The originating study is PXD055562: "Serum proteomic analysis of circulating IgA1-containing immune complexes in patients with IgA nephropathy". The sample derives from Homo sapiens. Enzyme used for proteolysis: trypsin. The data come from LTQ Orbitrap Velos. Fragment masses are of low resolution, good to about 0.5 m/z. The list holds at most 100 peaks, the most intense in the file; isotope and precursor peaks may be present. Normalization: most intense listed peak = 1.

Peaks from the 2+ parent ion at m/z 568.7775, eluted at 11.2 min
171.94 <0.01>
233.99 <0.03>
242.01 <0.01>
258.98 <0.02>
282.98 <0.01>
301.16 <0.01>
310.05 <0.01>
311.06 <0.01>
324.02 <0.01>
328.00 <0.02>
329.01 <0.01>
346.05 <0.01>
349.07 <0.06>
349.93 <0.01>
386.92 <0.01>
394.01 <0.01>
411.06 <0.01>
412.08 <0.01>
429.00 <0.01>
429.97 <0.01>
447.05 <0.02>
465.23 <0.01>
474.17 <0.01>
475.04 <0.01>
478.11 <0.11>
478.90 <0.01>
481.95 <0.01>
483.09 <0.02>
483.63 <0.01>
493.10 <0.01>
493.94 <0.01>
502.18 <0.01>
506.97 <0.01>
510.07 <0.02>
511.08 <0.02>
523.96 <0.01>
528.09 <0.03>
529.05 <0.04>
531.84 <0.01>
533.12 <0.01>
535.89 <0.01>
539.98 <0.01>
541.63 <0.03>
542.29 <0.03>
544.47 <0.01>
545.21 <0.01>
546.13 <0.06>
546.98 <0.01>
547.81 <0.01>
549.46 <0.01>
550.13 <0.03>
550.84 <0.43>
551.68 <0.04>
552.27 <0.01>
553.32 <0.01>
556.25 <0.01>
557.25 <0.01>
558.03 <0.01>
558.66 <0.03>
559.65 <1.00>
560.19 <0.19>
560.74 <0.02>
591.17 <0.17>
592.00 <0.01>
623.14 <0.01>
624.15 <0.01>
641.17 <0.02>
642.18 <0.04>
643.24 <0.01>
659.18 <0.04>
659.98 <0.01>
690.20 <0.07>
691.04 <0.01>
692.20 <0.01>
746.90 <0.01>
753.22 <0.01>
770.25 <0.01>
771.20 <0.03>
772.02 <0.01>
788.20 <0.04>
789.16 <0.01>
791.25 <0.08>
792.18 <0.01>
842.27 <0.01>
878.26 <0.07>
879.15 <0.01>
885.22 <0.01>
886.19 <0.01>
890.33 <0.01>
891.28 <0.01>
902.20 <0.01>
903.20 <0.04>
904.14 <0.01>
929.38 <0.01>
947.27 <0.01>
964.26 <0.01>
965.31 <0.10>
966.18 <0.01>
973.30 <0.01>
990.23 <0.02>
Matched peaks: y2+ +SK at 233.99, y3+ +D at 349.07, y4+ +E at 478.11, y5+ +L at 591.17, y6+ +V at 690.20, y7+ +T at 791.25, y8+ +S at 878.26, y9+ +S at 965.31, b6+ at 546.13, b7+ +L at 659.18, b8+ +E at 788.20, b9+ +D at 903.20, b6-H2O+ at 528.09, b6-NH3+ at 529.05, b7-NH3+ at 642.18, b8-NH3+ at 771.20, precursor-H2O++ at 559.65, b6+ 13C at 546.98, y5+ 13C at 592.00, b7-NH3+ 13C at 643.24, b7+ 13C at 659.98, y6+ 13C at 691.04, b8-NH3+ 13C at 772.02, b8+ 13C at 789.16, y7+ 13C at 792.18, y8+ 13C at 879.15, b9+ 13C at 904.14, y9+ 13C at 966.18
Shortlist:
* GNSSTVLEDSK, 99%
PTMs: none
Calculated mass: 1135.5357 Da
Explained intensity: 62%
Bonds covered: 8 of 10
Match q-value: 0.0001
Protein: Serum amyloid A-4 protein (SAA4, P35542)
Protein positions: 93-103
Species: Homo sapiens
Cleavage: one end was not made by the enzyme
Order not shown by the fragments: G1-N2, S10-K11